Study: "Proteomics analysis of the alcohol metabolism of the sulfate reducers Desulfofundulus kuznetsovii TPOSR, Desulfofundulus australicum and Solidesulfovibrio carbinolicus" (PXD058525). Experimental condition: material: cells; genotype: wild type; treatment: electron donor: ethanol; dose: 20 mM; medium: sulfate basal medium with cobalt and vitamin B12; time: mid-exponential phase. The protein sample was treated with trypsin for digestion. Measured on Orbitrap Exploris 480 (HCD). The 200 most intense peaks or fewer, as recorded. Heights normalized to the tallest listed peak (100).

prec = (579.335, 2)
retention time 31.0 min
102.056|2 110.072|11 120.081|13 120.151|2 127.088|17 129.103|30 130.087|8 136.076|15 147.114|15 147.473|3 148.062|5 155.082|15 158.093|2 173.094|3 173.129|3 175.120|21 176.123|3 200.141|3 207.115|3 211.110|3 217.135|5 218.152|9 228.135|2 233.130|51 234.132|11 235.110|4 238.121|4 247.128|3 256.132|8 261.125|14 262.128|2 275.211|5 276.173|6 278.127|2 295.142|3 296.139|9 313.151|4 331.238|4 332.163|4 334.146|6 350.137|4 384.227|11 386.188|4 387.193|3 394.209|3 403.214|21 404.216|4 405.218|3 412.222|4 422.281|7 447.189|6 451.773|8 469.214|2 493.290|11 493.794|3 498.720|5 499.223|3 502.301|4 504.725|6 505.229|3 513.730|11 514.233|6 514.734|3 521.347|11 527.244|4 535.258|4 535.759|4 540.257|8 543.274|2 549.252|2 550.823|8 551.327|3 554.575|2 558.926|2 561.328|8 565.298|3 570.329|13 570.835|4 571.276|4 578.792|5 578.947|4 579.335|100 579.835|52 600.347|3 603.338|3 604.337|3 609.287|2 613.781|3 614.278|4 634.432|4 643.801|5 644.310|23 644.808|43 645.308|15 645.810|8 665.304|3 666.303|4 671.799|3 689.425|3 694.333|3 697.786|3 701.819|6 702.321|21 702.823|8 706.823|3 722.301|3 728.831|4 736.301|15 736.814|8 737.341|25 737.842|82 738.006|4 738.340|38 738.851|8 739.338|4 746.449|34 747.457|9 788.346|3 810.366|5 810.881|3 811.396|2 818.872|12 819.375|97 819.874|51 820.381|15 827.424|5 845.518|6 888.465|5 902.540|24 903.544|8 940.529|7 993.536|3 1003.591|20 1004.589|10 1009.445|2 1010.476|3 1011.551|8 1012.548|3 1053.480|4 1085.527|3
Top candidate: GPTGVGKTELAK
Match probability: 99%
PTMs: none
Calculated mass: 1156.6452 Da
Share of listed intensity explained: 35%
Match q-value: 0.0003
Precursor neutral mass: 1156.655 Da
Order not fixed by the main ion series: T8-E9
Assignments: y1 = 147.114, y2 = 218.152, y3 = 331.238, y5 = 561.328, y6 = 689.425, y7 = 746.449, y8 = 845.518, y9 = 902.540, y9(2+) = 451.773, y10 = 1003.591, y10(2+) = 502.301, y11(2+) = 550.823, b2 = 155.082, b3 = 256.132, b4 = 313.151, b5 = 412.222, b9 = 827.424, b10 = 940.529, b11 = 1011.551, y1-18 = 129.103, y1-17 = 130.087, y2-18 = 200.141, y10-18(2+) = 493.290, b3-18 = 238.121, b4-18 = 295.142, b5-18 = 394.209, b11-18 = 993.536, a2 = 127.088, a3 = 228.135, a5 = 384.227, p-18(2+) = 570.329, p(2+) = 579.335, immonium E = 102.056, y10-18(2+) 13C = 493.794, y11(2+) 13C = 551.327, p-18(2+) 13C = 570.835, p(2+) 13C = 579.835, y7 13C = 747.457, y9 13C = 903.544, y10 13C = 1004.589, b11 13C = 1012.548